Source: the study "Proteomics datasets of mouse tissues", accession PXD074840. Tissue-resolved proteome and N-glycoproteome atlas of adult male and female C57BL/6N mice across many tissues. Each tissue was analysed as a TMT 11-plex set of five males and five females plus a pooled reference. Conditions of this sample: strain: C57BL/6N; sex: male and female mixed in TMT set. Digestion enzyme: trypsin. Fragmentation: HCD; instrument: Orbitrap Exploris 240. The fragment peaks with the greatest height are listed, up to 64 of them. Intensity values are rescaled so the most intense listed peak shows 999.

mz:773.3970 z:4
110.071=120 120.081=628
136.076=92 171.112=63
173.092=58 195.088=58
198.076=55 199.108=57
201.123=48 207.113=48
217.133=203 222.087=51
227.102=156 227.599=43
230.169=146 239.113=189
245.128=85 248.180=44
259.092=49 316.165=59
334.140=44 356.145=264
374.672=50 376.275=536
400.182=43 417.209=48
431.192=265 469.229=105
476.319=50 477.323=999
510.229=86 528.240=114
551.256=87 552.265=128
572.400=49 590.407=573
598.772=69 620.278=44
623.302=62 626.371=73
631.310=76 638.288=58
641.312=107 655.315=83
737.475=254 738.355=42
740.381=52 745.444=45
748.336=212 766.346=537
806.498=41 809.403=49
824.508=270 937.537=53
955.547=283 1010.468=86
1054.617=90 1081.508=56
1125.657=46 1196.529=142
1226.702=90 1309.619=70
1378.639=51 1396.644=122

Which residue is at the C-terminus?
Lysine (K).

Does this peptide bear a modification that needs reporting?
Yes. To report: a TMT 6/10/11-plex tag on K26.

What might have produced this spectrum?
THPSQSQPFADLSPEELTAVMSFLTK(+229.16)
Chance of being right: 0.99

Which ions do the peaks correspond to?
376.275 y1, 477.323 y2, 590.407 y3, 737.475 y4, 824.508 y5, 955.547 y6, 1054.617 y7, 1125.657 y8, 1226.702 y9, 239.113 b2, 551.256 b5, 638.288 b6, 766.346 b7, 1010.468 b9, 1081.508 b10, 1196.529 b11, 598.772 b11²⁺, 1309.619 b12, 655.315 b12²⁺, 1396.644 b13, 572.400 y3-H2O, 806.498 y5-H2O, 937.537 y6-H2O, 620.278 b6-H2O, 748.336 b7-H2O, 374.672 b7-H2O²⁺, 1378.639 b13-H2O, 738.355 b14-H2O²⁺, 171.112 int. AV, 173.092 int. TA, 199.108 int. PE-CO, 201.123 int. LS, 217.133 int. PF-CO, 227.102 int. PE, 245.128 int. PF, 259.092 int. EE, 316.165 int. PFA, 334.140 int. FAD, 356.145 int. PEE, 400.182 int. PSQS, 431.192 int. PFAD, 469.229 int. PEEL, 528.240 int. PSQSQ, 631.310 int. PFADLS, 641.312 int. PEELTA, 110.071 H immonium, 120.081 F immonium, 230.169 whole tag

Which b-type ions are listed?
b2, b5, b6, b7, b9, b10, b11, b12 and b13.